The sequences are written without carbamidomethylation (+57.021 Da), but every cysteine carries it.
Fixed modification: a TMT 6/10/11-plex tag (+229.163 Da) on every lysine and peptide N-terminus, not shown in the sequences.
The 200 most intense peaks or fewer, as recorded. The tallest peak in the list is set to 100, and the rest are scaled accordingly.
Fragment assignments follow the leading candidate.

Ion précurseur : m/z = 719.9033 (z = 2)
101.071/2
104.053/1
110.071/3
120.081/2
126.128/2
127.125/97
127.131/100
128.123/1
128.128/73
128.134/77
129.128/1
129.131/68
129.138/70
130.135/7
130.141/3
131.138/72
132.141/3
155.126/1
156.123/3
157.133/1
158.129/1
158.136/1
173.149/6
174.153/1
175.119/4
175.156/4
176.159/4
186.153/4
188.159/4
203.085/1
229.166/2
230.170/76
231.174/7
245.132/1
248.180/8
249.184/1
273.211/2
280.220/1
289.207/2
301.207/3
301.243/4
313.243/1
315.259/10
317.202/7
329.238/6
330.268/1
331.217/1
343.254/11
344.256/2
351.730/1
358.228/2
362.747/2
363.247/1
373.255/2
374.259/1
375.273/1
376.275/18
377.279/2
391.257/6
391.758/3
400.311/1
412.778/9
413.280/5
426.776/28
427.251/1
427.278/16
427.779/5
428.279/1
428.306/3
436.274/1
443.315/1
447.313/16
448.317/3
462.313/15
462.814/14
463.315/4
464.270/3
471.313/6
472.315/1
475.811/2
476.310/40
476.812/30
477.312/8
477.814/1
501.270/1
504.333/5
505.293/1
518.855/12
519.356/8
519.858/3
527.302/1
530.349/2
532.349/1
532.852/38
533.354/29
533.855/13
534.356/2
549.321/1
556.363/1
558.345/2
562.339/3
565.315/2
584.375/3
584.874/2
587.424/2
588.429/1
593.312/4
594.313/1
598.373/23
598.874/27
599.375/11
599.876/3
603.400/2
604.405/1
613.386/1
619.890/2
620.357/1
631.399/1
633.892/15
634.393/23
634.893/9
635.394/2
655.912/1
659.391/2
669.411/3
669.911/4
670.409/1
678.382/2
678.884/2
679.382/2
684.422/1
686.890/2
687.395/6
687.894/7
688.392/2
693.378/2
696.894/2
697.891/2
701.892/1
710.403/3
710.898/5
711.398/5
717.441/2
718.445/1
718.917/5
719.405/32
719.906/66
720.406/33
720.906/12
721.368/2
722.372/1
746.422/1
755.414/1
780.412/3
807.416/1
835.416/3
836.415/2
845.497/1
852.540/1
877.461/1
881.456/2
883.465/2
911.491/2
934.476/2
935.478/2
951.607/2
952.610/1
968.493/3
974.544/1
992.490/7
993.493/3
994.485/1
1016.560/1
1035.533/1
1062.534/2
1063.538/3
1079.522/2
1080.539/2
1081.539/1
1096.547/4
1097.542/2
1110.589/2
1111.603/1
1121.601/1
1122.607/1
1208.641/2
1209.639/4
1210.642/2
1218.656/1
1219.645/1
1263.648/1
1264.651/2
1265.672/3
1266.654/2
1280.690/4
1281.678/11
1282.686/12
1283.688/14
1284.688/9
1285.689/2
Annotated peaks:
y1+ 376.275
y2+ 447.313
y3+ 562.339
y4+ 693.378
y5+ 780.412
y6+ 881.456
y7+ 968.493
y8+ 1096.547
b1+ 343.254
b2+ 471.313
b3+ 558.345
b4+ 659.391
b5+ 746.422
b6+ 877.461
b7+ 992.490
b8+ 1063.538
y8-NH3+ 1079.522
a1+ 315.259
a2+ 443.315
a3+ 530.349
a4+ 631.399
a8+ 1035.533
prec-H2O++ 710.898
prec++ 719.906
imm(Q) 101.071
imm(M) 104.053
cleaved tag 230.170
reporter ion 126.128
reporter ion 127.125
reporter ion 127.131
reporter ion 128.123
reporter ion 128.128
reporter ion 128.134
reporter ion 129.128
reporter ion 129.131
reporter ion 129.138
reporter ion 130.135
reporter ion 130.141
reporter ion 131.138
reporter ion 13C 132.141
cleaved tag 13C 231.174
b1+ 13C 344.256
y1+ 13C 377.279
y2+ 13C 448.317
b2+ 13C 472.315
prec-H2O++ 13C 711.398
prec++ 13C 720.406
prec++ 13C2 720.906
b7+ 13C 993.493
y8+ 13C 1097.542
Match: IQSTSMDAK
Est. probability: 99%
Elemental formula: C55[13C]8H109N13[15N]2O20S | Monoisotopic mass: 1437.7903 Da | Share of listed intensity explained: 56% | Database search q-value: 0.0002 | From protein: Engulfment and cell motility 1 (ELMO1, A0A669B917) | Protein positions: 92-100 | Species: Oreochromis niloticus | Observed mass: 1437.792 Da
Likely interfering peptide: VVQGASYEK, charge 2, m/z 719.92; its peaks: b2+ 428.306, b3+ 556.363, b4+ 613.386, b5+ 684.422, y4+ 755.414

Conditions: Origin (species): Oreochromis niloticus niloticus. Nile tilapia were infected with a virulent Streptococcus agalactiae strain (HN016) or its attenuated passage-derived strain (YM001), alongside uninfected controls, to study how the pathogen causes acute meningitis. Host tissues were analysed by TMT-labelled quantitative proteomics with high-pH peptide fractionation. Tissue lysis in urea/SDS, reduction, alkylation, trypsin digestion, TMT labelling, pooling, high-pH reversed-phase fractionation, then nanoLC C18 with Q Exactive MS/MS (m/z 350-1300). Sample conditions: fraction: 10. Proteolysis: trypsin. The peptide ions were fragmented by HCD; the mass spectrometer was Q Exactive.